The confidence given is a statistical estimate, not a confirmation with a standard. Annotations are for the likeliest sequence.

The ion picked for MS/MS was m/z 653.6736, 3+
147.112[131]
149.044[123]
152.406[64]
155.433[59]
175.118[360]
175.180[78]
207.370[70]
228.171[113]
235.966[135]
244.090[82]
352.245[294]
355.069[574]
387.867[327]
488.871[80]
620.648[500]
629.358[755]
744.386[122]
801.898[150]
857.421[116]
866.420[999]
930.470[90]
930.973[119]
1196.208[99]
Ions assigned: 866.420: y14^2, 629.358: y10^2, 620.648: y15^3, 175.118: y1, 801.898: y13^2, 744.386: y12^2, 930.973: y15^2 M+1, 857.421: y14-18^2, 228.171: b2, 930.470: y15^2
Proposed sequence: VKEDDDLREEIESILR, 90%
Modifications: none
Error: +1.7 ppm
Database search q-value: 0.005
Precursor neutral mass: 1957.999 Da
Stretches of unproven order: L7-L15

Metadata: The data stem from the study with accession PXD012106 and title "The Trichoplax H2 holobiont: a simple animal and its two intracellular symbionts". Sample from Trichoplax sp. H2. The sample: material: whole animals. Proteins were cut into peptides with trypsin. Instrument used: Q Exactive. Fragmentation used: HCD.